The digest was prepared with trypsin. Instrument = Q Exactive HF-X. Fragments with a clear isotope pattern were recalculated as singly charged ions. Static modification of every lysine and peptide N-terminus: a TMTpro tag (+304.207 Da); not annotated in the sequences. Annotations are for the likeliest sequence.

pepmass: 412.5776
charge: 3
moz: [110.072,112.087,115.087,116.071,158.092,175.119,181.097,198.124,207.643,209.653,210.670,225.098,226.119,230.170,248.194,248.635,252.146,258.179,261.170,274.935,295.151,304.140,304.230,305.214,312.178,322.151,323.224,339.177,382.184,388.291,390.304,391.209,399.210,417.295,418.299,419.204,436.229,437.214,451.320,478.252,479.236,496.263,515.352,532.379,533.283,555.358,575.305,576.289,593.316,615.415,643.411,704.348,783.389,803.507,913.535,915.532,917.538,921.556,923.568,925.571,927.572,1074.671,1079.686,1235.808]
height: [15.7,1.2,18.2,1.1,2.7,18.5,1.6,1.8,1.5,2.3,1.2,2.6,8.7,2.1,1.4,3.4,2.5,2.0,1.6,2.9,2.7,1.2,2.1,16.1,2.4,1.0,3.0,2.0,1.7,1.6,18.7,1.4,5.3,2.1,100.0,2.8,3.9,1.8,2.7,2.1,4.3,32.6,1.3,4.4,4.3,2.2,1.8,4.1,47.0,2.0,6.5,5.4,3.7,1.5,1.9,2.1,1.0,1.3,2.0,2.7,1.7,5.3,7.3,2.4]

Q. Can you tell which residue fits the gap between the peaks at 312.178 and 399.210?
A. A residue mass of 87.032, that of serine (S), matches the observed gap of 87.032.

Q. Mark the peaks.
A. {"110.072": "immonium H", "112.087": "immonium R-NH3", "158.092": "y1-NH3", "175.119": "y1", "198.124": "int(PQ-CO)", "225.098": "int(SH)", "226.119": "int(PQ)", "248.635": "y4 2+", "295.151": "y2-NH3", "304.140": "int(PSH-H2O)", "305.214": "intact tag", "312.178": "y2", "322.151": "int(PSH)", "382.184": "y3-NH3", "390.304": "a1", "399.210": "y3", "418.299": "b1", "419.204": "int(PPSH)", "478.252": "y4-H2O", "479.236": "y4-NH3", "496.263": "y4", "515.352": "b2", "575.305": "y5-H2O", "576.289": "y5-NH3", "593.316": "y5", "615.415": "a3", "643.411": "b3", "704.348": "y6-NH3"}

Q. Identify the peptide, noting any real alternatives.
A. LPQPPSHR
Confidence: 0.99

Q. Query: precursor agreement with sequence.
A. That is an error of +0.2 ppm, since the calculated m/z is 412.5775.

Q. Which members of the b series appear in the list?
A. b1, b2 and b3.

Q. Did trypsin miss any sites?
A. Missed sites: 0.